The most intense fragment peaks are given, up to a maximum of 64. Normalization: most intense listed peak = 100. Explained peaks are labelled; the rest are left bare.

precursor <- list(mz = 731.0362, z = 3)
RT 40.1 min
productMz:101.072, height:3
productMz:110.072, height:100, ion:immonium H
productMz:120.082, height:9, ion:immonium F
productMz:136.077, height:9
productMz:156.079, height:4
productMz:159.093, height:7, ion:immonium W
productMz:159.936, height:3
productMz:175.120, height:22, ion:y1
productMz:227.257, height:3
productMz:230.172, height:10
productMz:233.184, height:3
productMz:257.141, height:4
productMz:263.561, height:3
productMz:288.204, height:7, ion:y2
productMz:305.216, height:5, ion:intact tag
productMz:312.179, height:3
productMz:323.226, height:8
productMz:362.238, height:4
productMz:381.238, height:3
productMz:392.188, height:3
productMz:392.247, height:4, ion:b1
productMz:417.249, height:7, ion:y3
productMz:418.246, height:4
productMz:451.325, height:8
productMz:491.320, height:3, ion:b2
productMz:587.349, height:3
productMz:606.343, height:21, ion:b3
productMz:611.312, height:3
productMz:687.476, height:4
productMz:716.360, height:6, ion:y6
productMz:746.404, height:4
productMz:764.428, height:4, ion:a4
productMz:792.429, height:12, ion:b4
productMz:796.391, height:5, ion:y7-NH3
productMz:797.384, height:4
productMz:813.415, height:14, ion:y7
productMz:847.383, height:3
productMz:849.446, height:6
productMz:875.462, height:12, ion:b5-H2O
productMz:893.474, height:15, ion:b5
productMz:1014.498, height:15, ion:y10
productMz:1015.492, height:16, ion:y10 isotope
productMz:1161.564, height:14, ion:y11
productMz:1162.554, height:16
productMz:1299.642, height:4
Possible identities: {"[+304.2071]-SVDWTHFGGSPPSDELR": "near certain"}
PTMs: a TMTpro tag on the N-terminus
Elemental formula: C91[13C]7H144N24[15N]2O31
Precursor mass error: +9.2 ppm
Backbone bonds with an ion: 12 of 16
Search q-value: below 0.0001
Protein's organism: Mus musculus
Measured neutral mass: 2190.087 Da

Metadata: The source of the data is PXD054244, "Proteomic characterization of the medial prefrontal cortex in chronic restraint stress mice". Species sampled: Mus musculus. The sample: material: medial prefrontal cortex. The peptides come from proteins digested with trypsin. MS/MS acquired on Orbitrap Fusion Lumos.